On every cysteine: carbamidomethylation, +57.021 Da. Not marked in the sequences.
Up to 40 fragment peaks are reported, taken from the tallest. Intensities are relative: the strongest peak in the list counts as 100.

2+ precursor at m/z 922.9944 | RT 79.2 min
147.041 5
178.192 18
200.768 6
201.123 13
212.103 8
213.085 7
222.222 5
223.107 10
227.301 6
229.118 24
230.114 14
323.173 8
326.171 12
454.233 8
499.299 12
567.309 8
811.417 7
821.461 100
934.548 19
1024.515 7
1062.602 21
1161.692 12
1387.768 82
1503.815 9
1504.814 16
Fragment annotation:
499.299 y4
821.461 y8
934.548 y9 +L
1062.602 y10 +Q
1387.768 y13 +PEV
229.118 b2 +VE
201.123 a2
212.103 int(PN)
230.114 int(TQ)
323.173 int(PGPA)
326.171 int(PEV)
567.309 int(PEVQL)
Putative peptide: VETQPEVQLPGPAPNLR
Posterior probability: 90%
PTMs: none
Formula: C81H133N23O26
Calculated monoisotopic mass: 1843.9792 Da
Error: -2.7 ppm
Backbone bonds with an ion: 6 of 16
Protein's organism: Homo sapiens

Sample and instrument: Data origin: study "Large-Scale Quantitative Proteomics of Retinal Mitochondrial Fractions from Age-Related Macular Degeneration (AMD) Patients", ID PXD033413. Species sampled: Homo sapiens. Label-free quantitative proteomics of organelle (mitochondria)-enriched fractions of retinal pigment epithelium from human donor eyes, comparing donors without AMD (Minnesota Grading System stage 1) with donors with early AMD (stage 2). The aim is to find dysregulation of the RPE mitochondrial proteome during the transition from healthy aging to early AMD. Protein cleavage by trypsin. Instrument = Orbitrap Fusion Lumos.